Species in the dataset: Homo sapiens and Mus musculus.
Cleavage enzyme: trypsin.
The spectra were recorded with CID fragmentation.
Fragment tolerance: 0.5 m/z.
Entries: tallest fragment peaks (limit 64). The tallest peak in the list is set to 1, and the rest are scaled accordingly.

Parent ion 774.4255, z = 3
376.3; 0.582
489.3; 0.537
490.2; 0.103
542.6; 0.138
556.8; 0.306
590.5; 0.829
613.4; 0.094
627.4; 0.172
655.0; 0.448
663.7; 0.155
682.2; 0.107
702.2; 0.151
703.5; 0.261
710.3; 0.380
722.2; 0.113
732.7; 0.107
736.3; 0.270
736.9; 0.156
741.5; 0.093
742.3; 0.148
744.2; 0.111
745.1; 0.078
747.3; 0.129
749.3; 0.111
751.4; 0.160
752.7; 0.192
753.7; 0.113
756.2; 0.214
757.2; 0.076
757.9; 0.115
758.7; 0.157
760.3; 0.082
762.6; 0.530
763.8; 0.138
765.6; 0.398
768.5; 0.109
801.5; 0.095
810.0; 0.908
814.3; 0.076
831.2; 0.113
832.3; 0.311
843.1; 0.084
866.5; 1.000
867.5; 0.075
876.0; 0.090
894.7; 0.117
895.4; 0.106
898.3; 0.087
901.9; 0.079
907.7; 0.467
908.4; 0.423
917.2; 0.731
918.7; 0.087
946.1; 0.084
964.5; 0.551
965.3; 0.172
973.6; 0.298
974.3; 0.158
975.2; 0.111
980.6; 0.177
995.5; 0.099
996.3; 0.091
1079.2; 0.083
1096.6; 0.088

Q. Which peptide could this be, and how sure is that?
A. [+229.1629]-LQQHC[+57.0215]TDLTYELTLK[+229.1629] - near certain

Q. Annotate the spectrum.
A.
376.3 y1
489.3 y2
490.2 y2 13C
556.8 b7(2+)
590.5 y3
613.4 b8(2+)
663.7 b9(2+)
703.5 y4
736.3 b4 or b10-H2O(2+)
768.5 prec-H2O(3+)
810.0 b11(2+)
832.3 y5
866.5 b12(2+)
917.2 b13(2+)
964.5 b14-H2O(2+)
973.6 b14(2+)
995.5 y6
1096.6 y7

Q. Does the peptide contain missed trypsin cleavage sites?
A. No missed sites.

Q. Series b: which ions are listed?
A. b7, b8, b9, b11, b12, b13 and b14.

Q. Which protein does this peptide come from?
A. Coiled-coil domain-containing protein 92 (Ccdc92, Q8VDN4, Mus musculus), residues 38 to 52.

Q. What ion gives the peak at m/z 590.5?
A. m/z 590.5: y3, the last 3 residues (TLK), charge 1+.